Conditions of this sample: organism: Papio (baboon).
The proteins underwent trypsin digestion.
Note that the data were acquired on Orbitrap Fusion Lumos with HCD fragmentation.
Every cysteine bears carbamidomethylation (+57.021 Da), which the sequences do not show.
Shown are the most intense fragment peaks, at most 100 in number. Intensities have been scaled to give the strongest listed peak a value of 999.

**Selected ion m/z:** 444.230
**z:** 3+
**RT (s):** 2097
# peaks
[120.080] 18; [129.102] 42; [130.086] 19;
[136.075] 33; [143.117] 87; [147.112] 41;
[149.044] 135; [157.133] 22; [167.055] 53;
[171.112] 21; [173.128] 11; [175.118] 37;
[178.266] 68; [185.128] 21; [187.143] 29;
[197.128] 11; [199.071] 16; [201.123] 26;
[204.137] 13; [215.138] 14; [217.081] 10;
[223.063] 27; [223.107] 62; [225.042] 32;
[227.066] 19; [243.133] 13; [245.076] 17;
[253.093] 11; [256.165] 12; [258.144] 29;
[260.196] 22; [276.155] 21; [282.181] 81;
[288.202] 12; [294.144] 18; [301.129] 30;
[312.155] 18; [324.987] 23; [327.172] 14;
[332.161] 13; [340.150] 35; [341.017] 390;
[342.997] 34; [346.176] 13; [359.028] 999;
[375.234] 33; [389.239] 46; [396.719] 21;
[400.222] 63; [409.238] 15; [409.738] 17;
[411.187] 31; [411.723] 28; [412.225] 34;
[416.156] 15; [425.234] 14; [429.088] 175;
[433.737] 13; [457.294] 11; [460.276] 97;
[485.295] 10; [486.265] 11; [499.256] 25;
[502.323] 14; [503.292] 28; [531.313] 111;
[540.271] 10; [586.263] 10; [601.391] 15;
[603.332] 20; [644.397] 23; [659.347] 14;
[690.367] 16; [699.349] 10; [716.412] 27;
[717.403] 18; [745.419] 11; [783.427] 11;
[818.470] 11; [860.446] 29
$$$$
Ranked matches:
1. AVYHDLEQSIR, probability 90%
Modified residues: none
Chemical formula: C58H91N17O19
Calculated mass: 1329.6677 Da
Intensity explained: 9%
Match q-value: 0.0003
Ion assignments: 175.118: y1 +R | 288.202: y2 +I | 375.234: y3 +S | 503.292: y4 +Q | 745.419: y6 +LE | 860.446: y7 +D | 499.256: y8^2 +H | 171.112: b2 +AV | 586.263: b5 +YHD | 699.349: b6 +L | 486.265: y4-NH3 | 143.117: a2 | 136.075: Y immonium